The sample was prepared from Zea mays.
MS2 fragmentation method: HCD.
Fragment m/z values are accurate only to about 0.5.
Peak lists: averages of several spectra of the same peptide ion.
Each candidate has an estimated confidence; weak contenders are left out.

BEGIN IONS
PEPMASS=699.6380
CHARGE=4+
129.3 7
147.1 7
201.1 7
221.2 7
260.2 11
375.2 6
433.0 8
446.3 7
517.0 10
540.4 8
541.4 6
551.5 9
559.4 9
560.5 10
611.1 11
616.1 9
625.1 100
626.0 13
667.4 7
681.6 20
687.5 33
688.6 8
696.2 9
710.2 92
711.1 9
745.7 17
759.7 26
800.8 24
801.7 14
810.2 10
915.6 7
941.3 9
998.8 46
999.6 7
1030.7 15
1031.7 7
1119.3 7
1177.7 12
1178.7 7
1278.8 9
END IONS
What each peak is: 625.1 b11++, 710.2 b13++, 998.8 b18++, 687.5 y7, 759.7 b14++, 800.8 y8 or b15-H2O++, 681.6 b12++, 1030.7 y10, 1177.7 y11, 260.2 y2, 560.5 b10++, 810.2 b15++, 517.0 b9++, 616.1 b11-H2O++, 559.4 y5, 551.5 b10-H2O++, 1278.8 y12, 941.3 b17++, 433.0 b7++, 688.6 y7 isotope, 540.4 b15+++, 1119.3 b21++, 915.6 y9, 446.3 y4, 1031.7 y10 isotope, 1178.7 y11 isotope, 147.1 y1, 375.2 y3
Assignment: RIRPEVIPASEIGVTFDDIGALADIK (99%)
Modifications: none
Theoretical neutral mass: 2794.5229 Da
Intensity explained: 82%
Bond coverage: 17 of 25
Order not fixed by the main ion series: R1-I7, P8-A9, G20-A21